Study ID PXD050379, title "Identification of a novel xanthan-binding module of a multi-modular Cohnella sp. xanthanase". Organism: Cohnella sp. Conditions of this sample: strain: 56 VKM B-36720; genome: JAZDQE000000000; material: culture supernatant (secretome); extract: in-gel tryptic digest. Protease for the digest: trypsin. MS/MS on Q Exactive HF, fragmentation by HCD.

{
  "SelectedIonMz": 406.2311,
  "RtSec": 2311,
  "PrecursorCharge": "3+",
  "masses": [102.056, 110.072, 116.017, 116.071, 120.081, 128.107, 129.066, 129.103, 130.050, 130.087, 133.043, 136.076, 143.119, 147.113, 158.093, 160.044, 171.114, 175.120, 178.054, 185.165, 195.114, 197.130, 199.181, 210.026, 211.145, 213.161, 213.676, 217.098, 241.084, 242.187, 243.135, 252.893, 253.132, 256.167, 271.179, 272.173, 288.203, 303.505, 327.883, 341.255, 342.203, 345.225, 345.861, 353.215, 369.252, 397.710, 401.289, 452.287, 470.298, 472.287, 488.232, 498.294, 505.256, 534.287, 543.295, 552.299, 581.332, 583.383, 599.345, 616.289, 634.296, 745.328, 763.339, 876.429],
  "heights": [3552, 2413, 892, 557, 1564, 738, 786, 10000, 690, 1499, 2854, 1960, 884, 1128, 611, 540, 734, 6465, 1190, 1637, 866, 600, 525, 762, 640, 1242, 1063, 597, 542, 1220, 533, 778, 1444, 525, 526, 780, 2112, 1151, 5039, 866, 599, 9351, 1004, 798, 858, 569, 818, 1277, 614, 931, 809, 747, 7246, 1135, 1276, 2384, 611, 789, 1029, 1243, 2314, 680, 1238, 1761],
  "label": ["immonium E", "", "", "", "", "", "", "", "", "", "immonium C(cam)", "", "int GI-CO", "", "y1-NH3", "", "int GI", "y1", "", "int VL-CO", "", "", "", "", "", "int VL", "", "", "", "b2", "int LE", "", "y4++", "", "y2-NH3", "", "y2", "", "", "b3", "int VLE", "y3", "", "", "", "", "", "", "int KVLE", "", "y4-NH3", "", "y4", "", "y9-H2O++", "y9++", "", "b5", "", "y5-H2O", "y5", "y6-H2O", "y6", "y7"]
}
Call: IKVLEEC[Carbamidomethyl]GIR, 99%
Molecular formula: C52H93N15O16S | Calculated mass: 1215.6645 Da | Backbone bonds with an ion: 9 of 9 | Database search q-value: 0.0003 | Protein: Succinate--CoA ligase [ADP-forming] subunit alpha (sucD, A0ABT6THC8) | Residues: 272-281 | Observed mass: 1215.671 Da | Residues the ladder does not order: none